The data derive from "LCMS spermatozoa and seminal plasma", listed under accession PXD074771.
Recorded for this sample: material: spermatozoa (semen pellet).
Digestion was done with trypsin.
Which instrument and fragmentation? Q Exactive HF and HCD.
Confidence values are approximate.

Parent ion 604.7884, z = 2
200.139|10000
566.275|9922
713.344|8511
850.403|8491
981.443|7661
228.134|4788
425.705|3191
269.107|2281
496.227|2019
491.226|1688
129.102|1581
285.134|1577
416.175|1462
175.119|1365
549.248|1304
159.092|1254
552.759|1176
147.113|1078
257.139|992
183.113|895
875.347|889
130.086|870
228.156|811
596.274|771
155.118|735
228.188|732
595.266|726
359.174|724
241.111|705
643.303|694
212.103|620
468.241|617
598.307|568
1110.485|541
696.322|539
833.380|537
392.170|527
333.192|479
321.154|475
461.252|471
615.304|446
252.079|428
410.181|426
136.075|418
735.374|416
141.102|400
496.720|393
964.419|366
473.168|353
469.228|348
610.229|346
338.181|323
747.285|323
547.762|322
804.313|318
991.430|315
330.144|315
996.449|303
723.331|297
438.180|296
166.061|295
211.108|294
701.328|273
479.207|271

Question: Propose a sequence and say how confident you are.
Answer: NIMHFPMYR, secure

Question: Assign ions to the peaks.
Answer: {"imm(Y)": 136.08, "y1+": 175.12, "a2+": 200.14, "b2-NH3+": 211.11, "b2+": 228.13, "int(MH-CO)": 241.11, "int(HF-CO)": 257.14, "int(MH)": 269.11, "int(HF)": 285.13, "y2-NH3+": 321.15, "y2+": 338.18, "b3+": 359.17, "int(MHF)": 416.18, "y6++": 425.71, "b4-NH3+": 479.21, "y7++": 491.23, "y8++": 547.76, "y4-NH3+": 549.25, "y4+": 566.28, "precursor-NH3++": 596.27, "a5+": 615.30, "b5+": 643.30, "y5-NH3+": 696.32, "y5+": 713.34, "b6-NH3+": 723.33, "y6-NH3+": 833.38, "y6+": 850.40, "y7-NH3+": 964.42, "y7+": 981.44}

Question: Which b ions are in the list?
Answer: b2, b3 and b5.

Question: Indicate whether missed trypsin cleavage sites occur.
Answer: None.

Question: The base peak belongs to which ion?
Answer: The m/z 200.139 peak is a2+, meaning the first 2 residues (NI), charge 1+, minus CO.